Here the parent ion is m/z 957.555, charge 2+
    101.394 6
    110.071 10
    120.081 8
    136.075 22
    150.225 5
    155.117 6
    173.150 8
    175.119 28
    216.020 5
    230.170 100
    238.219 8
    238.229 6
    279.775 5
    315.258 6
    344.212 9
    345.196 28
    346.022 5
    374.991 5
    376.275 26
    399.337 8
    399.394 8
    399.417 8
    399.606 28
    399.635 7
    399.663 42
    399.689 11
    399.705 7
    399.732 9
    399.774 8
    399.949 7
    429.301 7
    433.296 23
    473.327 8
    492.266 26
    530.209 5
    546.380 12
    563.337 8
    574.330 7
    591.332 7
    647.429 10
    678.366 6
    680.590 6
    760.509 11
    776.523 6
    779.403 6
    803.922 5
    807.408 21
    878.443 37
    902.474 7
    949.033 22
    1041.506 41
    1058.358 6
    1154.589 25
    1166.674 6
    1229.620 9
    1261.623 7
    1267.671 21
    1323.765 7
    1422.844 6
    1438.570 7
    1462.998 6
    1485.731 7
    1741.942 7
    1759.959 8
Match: (+229.16)-DFVSEAYLITLGK(+229.16) 60% / (+229.16)-DFVSEAYLLTLGK(+229.16) 40%
The sequence fits with Ile and with Leu.
Precursor neutral mass: 1913.095 Da
Annotation (best match): 120.08 is immonium F, 136.08 is immonium Y, 230.17 is intact tag, 345.20 is b1, 376.28 is y1, 433.30 is y2, 492.27 is b2, 546.38 is y3, 563.34 is a3, 591.33 is b3, 647.43 is y4, 678.37 is b4, 760.51 is y5, 807.41 is b5, 878.44 is b6, 949.03 is precursor-17^2, 1041.51 is b7, 1154.59 is b8, 1267.67 is b9, 1323.77 is y10, 1422.84 is y11

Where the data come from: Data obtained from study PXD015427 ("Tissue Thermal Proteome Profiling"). Organism: Rattus norvegicus. Proteins were cut into peptides with trypsin. Spectra from Q Exactive, fragmentation method HCD.